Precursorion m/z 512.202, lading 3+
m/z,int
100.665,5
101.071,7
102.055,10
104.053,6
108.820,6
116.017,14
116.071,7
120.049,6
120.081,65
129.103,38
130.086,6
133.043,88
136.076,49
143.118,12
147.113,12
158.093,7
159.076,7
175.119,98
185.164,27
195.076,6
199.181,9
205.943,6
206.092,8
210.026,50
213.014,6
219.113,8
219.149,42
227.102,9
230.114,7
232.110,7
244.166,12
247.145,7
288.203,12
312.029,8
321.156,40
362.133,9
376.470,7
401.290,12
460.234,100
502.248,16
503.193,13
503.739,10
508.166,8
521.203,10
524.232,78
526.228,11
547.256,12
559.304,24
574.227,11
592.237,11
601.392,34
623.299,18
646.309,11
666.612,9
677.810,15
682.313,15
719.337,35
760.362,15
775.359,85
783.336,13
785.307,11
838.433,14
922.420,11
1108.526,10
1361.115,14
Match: GSM[Oxidation]SAAAC[Carbamidomethyl]C[Carbamidomethyl]VAM[Oxidation]MR
Conf.: 0.50
Other contenders: GSM[Oxidation]SAAAC[Carbamidomethyl]C[Carbamidomethyl]VAMM[Oxidation]R [0.50]
Protein: Cytosol aminopeptidase (S-Lap7, Q500X4); Location: 308-321; Protein's organism: Drosophila melanogaster
Peaks accounted for (top candidate): 104.053: imm(M), 133.043: imm(C(cam)), 158.093: y1-NH3, 175.119: y1, 227.102: y3^2, 230.114: int. SAA, 460.234: y4-CH4SO, 503.193: b6-H2O, 521.203: b6, 524.232: y4, 559.304: y5-CH4SO, 574.227: b7-H2O, 592.237: b7, 623.299: y5, 719.337: y6-CH4SO, 783.336: y6

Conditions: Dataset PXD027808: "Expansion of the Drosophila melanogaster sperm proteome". Sample organism: Drosophila melanogaster. Recorded for this sample: strain: w1118; material: sperm from seminal vesicles; time: 7 days old; medium: cornmeal medium. The proteins underwent trypsin digestion. Spectra were acquired on Q Exactive.